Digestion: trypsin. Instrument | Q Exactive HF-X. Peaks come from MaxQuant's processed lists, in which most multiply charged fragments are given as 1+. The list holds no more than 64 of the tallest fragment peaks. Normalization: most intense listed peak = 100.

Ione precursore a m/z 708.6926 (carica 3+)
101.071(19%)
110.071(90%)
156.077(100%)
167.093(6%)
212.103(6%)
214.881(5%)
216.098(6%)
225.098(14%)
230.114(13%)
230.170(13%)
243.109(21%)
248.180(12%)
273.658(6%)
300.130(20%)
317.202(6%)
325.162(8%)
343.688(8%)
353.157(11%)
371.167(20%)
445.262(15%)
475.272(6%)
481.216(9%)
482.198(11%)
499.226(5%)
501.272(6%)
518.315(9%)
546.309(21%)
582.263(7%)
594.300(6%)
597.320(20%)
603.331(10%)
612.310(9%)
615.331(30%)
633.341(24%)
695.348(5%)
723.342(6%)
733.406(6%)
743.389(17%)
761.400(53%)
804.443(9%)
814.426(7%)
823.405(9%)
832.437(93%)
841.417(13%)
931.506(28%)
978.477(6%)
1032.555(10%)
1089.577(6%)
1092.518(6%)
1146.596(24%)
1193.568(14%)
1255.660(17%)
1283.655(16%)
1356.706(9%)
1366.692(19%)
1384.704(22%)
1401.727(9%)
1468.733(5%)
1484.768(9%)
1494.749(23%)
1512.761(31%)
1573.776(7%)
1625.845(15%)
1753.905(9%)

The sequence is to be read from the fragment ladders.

The precursor, m/z 708.6926 with charge state 3+, has neutral mass 2123.056 Da.

Reading from the C-terminal end, the y series starts at water plus a proton (19.018):
y1 156.077: +137.059 = H
y2 243.109: +87.032 = S
y3 300.130: +57.021 = G
y4 371.167: +71.037 = A
y5 499.226: +128.059 = Q
y6 612.310: +113.084 = L/I
y8 841.417: +229.107 = tentatively Q + T, order unknown
y9 978.477: +137.060 = H
y? 1092.518: +114.041 = a mass that would fit N, or G + G
y? 1193.568: +101.050 = T
How far from the last y ion to MH+? 930.50 = residues left unassigned

Reading the b ions from the N-terminus, with a proton (1.007) as the start:
b1 317.202: +316.195 = S with the terminal +229.16
b2 445.262: +128.060 = Q
b3 546.309: +101.047 = T
b4 633.341: +87.032 = S
b5 761.400: +128.059 = Q
b6 832.437: +71.037 = A
b7 931.506: +99.069 = V
b8 1032.555: +101.049 = T
b9 1089.577: +57.022 = G
b10 1146.596: +57.019 = G
b11 1283.655: +137.059 = H
b12 1384.704: +101.049 = T
b13 1512.761: +128.057 = Q
b14 1625.845: +113.084 = L/I
b15 1753.905: +128.060 = Q

matched_peptide = (+229.16)-SQTSQAVTGGHTQIQAGSH; calculated_mass = 2123.056 Da. Caveat: nothing in these steps tells L from I.

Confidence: 0.99
Assignments:
101.071: imm Q
110.071: imm H
156.077: y1+
212.103: internal QT-H2O
216.098: internal SQ
225.098: y2-H2O+
230.114: internal QT
230.170: intact tag
243.109: y2+
300.130: y3+
317.202: b1+
353.157: y4-H2O+
371.167: y4+
445.262: b2+
481.216: y5-H2O+
482.198: y5-NH3+
499.226: y5+
518.315: a3+
546.309: b3+
594.300: y6-H2O+
612.310: y6+
615.331: b4-H2O+
633.341: b4+
723.342: y7-NH3+
733.406: a5+
743.389: b5-H2O+
761.400: b5+
804.443: a6+
814.426: b6-H2O+
823.405: y8-H2O+
832.437: b6+
841.417: y8+
931.506: b7+
978.477: y9+
1032.555: b8+
1089.577: b9+
1092.518: y11+
1146.596: b10+
1193.568: y12+
1255.660: a11+
1283.655: b11+
1356.706: a12+
1366.692: b12-H2O+
1384.704: b12+
1484.768: a13+
1494.749: b13-H2O+
1512.761: b13+
1625.845: b14+
1753.905: b15+